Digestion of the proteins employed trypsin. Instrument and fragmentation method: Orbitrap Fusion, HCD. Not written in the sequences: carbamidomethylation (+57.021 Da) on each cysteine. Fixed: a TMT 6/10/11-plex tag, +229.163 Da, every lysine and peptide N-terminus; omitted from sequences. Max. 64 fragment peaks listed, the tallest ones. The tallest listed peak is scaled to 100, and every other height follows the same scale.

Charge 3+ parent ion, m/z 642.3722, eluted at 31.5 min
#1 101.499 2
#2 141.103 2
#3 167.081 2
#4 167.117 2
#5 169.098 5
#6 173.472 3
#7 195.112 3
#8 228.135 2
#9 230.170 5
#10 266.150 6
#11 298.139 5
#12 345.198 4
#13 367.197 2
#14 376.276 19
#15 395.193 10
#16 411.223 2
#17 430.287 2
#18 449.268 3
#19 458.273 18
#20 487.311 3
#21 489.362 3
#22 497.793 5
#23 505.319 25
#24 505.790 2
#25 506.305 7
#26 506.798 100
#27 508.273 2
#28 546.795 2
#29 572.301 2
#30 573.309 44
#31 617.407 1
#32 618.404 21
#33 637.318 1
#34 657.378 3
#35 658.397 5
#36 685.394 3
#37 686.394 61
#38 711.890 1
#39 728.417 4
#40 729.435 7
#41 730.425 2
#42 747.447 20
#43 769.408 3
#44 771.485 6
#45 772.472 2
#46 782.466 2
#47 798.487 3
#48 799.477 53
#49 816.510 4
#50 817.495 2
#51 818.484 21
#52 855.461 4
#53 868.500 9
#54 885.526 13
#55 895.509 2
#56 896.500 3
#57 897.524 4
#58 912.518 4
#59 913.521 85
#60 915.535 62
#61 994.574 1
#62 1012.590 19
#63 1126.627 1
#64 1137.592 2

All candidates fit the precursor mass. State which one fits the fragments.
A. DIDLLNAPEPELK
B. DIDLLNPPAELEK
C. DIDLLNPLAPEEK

B, which is DIDLLNPPAELEK.

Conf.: 0.99
Marked peaks:
ion	m/z
y1	376.276
y2	505.319
y3	618.404
y4	747.447
y5	818.484
y6	915.535
y7	1012.590
y7^2	506.798
y8	1126.627
b1	345.198
b3	573.309
b4	686.394
b5	799.477
b6	913.521
y2-18	487.311
y4-18	729.435
y4-17	730.425
y6-18	897.524
y6-18^2	449.268
y7-18	994.574
y7-18^2	497.793
b6-18	895.509
b6-17	896.500
a2	430.287
a4	658.397
a5	771.485
a6	885.526
PA-28 internal	141.103
PP-28 internal	167.117
PA internal	169.098
PP internal	195.112
LN internal	228.135
PPA internal	266.150
PAE internal	298.139
PPAE internal	395.193
PAEL internal	411.223
PPAELE internal	637.318
whole tag	230.170